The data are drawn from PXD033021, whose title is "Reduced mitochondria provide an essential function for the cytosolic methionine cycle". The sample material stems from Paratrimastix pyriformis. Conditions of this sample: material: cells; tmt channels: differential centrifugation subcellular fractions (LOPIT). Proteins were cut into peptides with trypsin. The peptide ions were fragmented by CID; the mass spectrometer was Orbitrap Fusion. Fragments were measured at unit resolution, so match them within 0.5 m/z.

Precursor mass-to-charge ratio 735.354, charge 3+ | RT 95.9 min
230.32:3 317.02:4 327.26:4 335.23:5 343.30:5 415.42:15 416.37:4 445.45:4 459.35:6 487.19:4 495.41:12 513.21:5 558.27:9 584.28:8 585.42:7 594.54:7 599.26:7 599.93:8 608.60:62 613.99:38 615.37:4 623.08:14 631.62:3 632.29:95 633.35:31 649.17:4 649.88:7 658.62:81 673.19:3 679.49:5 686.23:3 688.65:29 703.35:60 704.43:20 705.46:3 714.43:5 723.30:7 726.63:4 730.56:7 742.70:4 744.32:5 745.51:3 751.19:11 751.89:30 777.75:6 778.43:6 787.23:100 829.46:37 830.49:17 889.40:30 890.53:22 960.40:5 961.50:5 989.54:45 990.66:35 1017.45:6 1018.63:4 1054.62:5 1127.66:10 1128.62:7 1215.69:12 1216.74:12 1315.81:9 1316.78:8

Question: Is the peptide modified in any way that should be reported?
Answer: Yep: a TMT 6/10/11-plex tag on the N-terminus, carbamidomethylation on C8 and carbamidomethylation on C18.

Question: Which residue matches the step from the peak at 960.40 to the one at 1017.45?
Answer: That is a gap of 57.05, so it matches glycine (G) (residue mass 57.02).

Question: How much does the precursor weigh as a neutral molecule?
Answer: A neutral mass of 2203.040 Da follows from (m/z − 1.00728) × 3.

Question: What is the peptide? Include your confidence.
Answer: [+229.1629]-SAAVGDVC[+57.0215]PTGAWAPAEC[+57.0215]R
ID confidence: almost certain, 99%
Could also be: none

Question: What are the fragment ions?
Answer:
335.23,y2
632.29,y5
703.35,y6
889.40,y7
960.40,y8
1017.45,y9
1215.69,y11
608.60,y11++
688.65,y12++
459.35,b3
558.27,b4
615.37,b5
829.46,b7
415.42,b7++
989.54,b8
495.41,b8++
594.54,b10++
623.08,b11++
1315.81,b12
658.62,b12++
751.19,b13++
787.23,b14++
599.26,y11-H2O++
613.99,b11-H2O++
633.35,y5 isotope
704.43,y6 isotope
830.49,b7 isotope
990.66,b8 isotope
1018.63,y9 isotope
1316.78,b12 isotope

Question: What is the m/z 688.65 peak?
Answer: At m/z 688.65 the ion is y12++, which denotes the last 12 residues (CPTGAWAPAECR), charge 2+.

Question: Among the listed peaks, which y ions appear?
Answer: y2, y5, y6, y7, y8, y9, y11 and y12.

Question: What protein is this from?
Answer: Uncharacterized protein (PAPYR_3552, A0ABQ8ULW4), residues 569 to 587.

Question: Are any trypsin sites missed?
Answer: Count: 0.